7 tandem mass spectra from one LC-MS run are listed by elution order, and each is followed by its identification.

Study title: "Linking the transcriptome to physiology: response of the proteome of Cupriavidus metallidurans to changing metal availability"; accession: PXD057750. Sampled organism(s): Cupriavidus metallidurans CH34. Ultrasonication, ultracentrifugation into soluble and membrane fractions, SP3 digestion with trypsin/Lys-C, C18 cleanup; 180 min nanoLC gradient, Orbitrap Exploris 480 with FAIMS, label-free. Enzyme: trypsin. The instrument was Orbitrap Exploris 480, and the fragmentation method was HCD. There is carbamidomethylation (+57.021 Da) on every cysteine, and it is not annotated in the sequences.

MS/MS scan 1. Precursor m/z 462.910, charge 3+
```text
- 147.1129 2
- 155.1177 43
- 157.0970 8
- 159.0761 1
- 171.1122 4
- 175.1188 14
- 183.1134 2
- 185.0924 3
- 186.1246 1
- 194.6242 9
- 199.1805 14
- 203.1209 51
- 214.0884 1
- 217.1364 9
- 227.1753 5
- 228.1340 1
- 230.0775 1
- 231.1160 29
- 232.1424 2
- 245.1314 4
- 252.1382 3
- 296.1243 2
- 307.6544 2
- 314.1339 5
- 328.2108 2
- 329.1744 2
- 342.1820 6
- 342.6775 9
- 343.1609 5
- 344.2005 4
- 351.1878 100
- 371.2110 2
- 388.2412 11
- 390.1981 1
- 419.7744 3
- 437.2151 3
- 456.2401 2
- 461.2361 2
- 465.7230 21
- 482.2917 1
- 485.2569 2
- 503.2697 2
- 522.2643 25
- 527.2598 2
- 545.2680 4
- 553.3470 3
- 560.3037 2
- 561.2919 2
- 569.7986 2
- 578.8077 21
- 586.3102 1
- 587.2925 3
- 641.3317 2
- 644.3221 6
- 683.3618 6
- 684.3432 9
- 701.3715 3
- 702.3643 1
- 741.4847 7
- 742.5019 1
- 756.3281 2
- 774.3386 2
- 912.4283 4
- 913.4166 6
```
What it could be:
  VMLLGGDPTDGRR 99%
Intensity explained: 80%
Protein's organism: Cupriavidus metallidurans
Neutral mass: 1385.708 Da
Order not shown by the fragments: G6-D7, P8-T9, G11-R12
Peak labels: 351.1878 y6++, 203.1209 a2, 231.1160 b2, 522.2643 y10++, 465.7230 y9++, 578.8077 y11++, 175.1188 y1, 199.1805 int LL-CO, 388.2412 y3, 194.6242 y3++, 217.1364 int ML-CO, 684.3432 y6-NH3, 342.6775 y6-NH3++, 683.3618 y6-H2O, 342.1820 y6-H2O++, 644.3221 y12++, 913.4166 y9-NH3, 227.1753 int LL, 343.1609 int LGGD, 314.1339 int DPT, 171.1122 int LG, 344.2005 b3, 245.1314 int ML, 912.4283 y9-H2O, 701.3715 y6, 587.2925 y5-NH3, 437.2151 y8++, 252.1382 y4++, 527.2598 int PTDGR, 485.2569 y4-H2O, 503.2697 y4, 371.2110 y3-NH3, 296.1243 int DPT-H2O, 569.7986 y11-H2O++, 230.0775 int GGD, 228.1340 int LGG, 586.3102 y5-H2O

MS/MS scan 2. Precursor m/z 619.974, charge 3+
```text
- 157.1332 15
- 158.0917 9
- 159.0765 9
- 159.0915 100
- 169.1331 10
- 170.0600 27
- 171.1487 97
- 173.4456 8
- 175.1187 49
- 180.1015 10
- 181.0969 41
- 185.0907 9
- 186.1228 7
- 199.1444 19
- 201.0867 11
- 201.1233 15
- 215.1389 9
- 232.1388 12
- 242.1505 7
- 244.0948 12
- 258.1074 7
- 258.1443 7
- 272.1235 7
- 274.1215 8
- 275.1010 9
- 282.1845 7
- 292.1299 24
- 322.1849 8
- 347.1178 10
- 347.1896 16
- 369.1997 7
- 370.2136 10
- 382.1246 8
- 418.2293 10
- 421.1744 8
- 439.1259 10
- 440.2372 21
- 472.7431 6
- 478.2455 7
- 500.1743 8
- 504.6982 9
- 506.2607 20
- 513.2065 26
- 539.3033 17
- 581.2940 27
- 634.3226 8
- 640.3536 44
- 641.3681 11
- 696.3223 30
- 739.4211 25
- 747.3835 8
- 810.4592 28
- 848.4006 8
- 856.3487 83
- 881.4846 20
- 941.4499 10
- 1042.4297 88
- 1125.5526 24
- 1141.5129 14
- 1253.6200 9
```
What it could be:
  YQEALQDEAAVTVAHGR 99%
Intensity explained: 28%
Protein's organism: Cupriavidus metallidurans
Neutral mass: 1856.900 Da
Order not shown by the fragments: Y1-Q2, A4-L5, D7-E8
Peak labels: 175.1187 y1, 640.3536 y6, 810.4592 y8, 739.4211 y7, 292.1299 b2, 1125.5526 y11, 440.2372 y4, 881.4846 y9, 539.3033 y5, 232.1388 y2, 370.2136 y7++, 275.1010 b2-NH3, 1253.6200 y12, 158.0917 y1-NH3, 421.1744 b3, 274.1215 b2-H2O, 242.1505 int AAV, 369.1997 y3, 272.1235 int EAA
Apparently also in the isolation window: VVWCDYAAEK, charge 2, m/z 620.79; its peaks: 199.1444 b2, 347.1896 y3, 418.2293 y4, 581.2940 y5, 696.3223 y6, 856.3487 y7, 1042.4297 y8

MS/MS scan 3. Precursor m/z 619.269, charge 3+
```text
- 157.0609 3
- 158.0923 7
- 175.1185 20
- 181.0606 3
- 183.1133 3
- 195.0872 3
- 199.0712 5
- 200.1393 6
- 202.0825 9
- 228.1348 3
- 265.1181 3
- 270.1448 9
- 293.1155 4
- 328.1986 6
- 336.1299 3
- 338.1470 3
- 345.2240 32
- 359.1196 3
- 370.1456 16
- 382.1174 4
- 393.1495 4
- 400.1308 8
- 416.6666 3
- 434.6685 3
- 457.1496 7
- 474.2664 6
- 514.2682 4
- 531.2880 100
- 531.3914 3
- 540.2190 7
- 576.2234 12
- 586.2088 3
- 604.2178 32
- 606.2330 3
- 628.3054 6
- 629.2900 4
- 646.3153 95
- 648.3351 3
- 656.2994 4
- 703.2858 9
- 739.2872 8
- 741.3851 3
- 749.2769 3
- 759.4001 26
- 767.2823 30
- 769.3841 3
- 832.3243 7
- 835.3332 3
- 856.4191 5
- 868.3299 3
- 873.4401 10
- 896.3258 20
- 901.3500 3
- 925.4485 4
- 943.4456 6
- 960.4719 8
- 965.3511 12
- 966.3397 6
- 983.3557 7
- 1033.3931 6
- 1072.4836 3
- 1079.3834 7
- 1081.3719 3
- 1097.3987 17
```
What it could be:
  M[Oxidation]DHGFYESNLDGEGLR 99%
Intensity explained: 88%
Protein's organism: Cupriavidus metallidurans
Neutral mass: 1854.785 Da
Order not shown by the fragments: M1-H3, G14-L15
Peak labels: 531.2880 y5, 646.3153 y6, 604.2178 b5, 345.2240 y3, 767.2823 b6, 759.4001 y7, 175.1185 y1, 896.3258 b7, 1097.3987 b9, 576.2234 a5, 965.3511 b8-H2O, 873.4401 y8, 202.0825 int SN, 703.2858 b6-CH4SO, 960.4719 y9, 400.1308 b3, 739.2872 a6, 457.1496 b4, 983.3557 b8, 540.2190 b5-CH4SO, 1079.3834 b9-H2O, 158.0923 y1-NH3, 832.3243 b7-CH4SO, 943.4456 y9-NH3, 200.1393 int NL-CO, 474.2664 y4, 1033.3931 b9-CH4SO, 328.1986 y3-NH3, 628.3054 y6-H2O, 199.0712 b2-CH4SO, 856.4191 y8-NH3, 393.1495 b4-CH4SO, 629.2900 y6-NH3, 382.1174 b3-H2O, 293.1155 int YE, 749.2769 b6-H2O, 1072.4836 y10-NH3, 359.1196 int DGEG, 228.1348 int NL, 868.3299 a7, 195.0872 int HG, 586.2088 b5-H2O, 741.3851 y7-H2O, 336.1299 b3-CH4SO, 265.1181 int YE-CO

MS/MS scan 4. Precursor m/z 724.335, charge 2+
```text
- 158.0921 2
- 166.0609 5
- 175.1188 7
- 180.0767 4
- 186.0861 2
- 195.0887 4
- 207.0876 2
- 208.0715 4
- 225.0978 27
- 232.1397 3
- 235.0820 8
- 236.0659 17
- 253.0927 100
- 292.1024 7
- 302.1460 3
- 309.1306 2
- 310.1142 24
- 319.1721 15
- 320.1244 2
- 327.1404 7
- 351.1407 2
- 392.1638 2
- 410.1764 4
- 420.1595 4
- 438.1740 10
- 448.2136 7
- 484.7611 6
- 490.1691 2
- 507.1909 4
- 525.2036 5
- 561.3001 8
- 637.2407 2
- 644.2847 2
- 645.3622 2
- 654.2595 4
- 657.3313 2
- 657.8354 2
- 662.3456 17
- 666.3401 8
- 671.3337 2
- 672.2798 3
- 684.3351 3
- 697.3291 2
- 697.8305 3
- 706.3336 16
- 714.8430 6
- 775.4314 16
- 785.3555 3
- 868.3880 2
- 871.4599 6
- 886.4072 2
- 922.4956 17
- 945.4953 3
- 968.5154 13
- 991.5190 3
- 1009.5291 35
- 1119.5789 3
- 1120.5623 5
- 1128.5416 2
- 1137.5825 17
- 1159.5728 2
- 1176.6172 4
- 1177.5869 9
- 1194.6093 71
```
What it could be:
  DGFCPPEAQASIR 90%
Intensity explained: 7%
Protein's organism: Cupriavidus metallidurans
Neutral mass: 1446.655 Da
Order not shown by the fragments: D1-F3, P6-E7, A8-I12
Peak labels: 968.5154 y9, 175.1188 y1, 484.7611 y9++, 871.4599 y8, 158.0921 y1-NH3, 1128.5416 y10, 645.3622 y6, 320.1244 b3
Apparently also in the isolation window: DHGQSFLTLESGR, charge 2, m/z 723.85; its peaks: 232.1397 y2, 253.0927 b2, 310.1142 b3, 319.1721 y3, 438.1740 b4, 448.2136 y4, 525.2036 b5, 561.3001 y5, 662.3456 y6, 775.4314 y7, 785.3555 b7, 886.4072 b8, 922.4956 y8, 1009.5291 y9, 1137.5825 y10, 1194.6093 y11

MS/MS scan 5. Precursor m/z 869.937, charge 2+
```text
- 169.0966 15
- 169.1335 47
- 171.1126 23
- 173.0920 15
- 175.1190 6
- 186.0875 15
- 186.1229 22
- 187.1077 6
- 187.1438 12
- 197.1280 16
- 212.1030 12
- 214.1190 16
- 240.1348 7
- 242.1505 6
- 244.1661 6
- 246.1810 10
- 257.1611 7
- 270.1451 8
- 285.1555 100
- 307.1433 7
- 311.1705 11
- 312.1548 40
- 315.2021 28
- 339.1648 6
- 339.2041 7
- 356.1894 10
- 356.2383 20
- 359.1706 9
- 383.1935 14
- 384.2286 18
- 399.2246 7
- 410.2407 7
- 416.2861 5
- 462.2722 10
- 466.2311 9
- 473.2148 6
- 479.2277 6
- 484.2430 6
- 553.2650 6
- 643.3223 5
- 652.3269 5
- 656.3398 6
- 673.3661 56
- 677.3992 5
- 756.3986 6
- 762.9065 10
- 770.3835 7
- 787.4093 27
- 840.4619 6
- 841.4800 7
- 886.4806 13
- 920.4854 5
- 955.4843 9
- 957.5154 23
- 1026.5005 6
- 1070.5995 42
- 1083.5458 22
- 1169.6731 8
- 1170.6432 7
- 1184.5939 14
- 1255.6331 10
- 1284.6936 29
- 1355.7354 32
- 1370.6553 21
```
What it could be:
  TAPVDATGADYFNAVVK 90%
Intensity explained: 15%
Protein's organism: Cupriavidus metallidurans
Neutral mass: 1737.859 Da
Order not shown by the fragments: T1-A2, G8-A9, F12-N13, A14-V15, V16-K17
Peak labels: 1083.5458 y10, 1370.6553 y13, 173.0920 b2, 1184.5939 y11, 1255.6331 y12, 246.1810 y2, 955.4843 y8, 466.2311 b5-H2O, 270.1451 b3, 840.4619 y7, 484.2430 b5, 242.1505 a3, 416.2861 y4, 677.3992 y6

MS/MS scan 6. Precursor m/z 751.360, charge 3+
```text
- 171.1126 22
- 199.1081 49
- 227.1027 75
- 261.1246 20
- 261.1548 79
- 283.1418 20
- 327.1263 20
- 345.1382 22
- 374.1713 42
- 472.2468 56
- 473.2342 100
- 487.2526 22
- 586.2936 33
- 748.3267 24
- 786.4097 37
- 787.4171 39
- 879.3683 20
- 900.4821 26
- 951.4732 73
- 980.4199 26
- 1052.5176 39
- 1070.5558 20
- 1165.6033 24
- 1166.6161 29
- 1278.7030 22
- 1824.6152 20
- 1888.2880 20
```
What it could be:
  FDKNDQMTPEFLSLNPNNK 90%
Intensity explained: 34%
Protein's organism: Cupriavidus metallidurans
Neutral mass: 2251.058 Da
Order not shown by the fragments: F1-Q6, P9-L12, S13-L14, P16-N17, N18-K19
Peak labels: 261.1548 y2, 472.2468 y4, 374.1713 b3-NH3, 786.4097 y7, 586.2936 y5, 980.4199 b8, 748.3267 b6, 487.2526 int PEFL, 879.3683 b7

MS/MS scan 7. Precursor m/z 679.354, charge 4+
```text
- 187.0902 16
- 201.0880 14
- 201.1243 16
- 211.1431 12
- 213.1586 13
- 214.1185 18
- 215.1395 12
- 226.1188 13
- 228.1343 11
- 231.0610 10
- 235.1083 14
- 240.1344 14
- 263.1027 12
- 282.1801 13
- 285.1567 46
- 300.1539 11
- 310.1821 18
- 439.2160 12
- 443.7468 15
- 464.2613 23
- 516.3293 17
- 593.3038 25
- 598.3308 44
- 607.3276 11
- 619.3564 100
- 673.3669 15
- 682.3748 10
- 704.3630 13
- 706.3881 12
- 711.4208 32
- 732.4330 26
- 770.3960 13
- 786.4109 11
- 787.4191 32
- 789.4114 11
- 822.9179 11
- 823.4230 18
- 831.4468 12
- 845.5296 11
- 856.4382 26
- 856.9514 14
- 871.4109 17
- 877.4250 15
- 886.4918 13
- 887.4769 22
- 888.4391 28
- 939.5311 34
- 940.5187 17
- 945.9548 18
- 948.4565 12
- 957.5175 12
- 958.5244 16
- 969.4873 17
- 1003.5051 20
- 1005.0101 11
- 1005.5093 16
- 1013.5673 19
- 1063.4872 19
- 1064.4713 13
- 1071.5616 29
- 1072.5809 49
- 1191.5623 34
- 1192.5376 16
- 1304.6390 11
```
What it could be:
  RLNVDLIDMGVVRDDPEALEAAFR 90%
Intensity explained: 26%
Protein's organism: Cupriavidus metallidurans
Neutral mass: 2713.387 Da
Order not shown by the fragments: R1-D5, G10-D15, P16-E17, A21-R24
Peak labels: 598.3308 b5, 939.5311 b8, 711.4208 b6, 888.4391 y16++, 856.4382 b15++, 593.3038 y5, 464.2613 y4, 945.9548 y17++, 823.4230 y15++ M+1, 969.4873 b17++, 1005.5093 b18++ M+1, 706.3881 y6, 1005.0101 b18++, 822.9179 y15++
Apparently also in the isolation window: RVFIMDDADQLLPAYLR, charge 3, m/z 679.36; its peaks: 516.3293 b4, 619.3564 y5, 845.5296 y7, 877.4250 b7, 948.4565 b8, 1063.4872 b9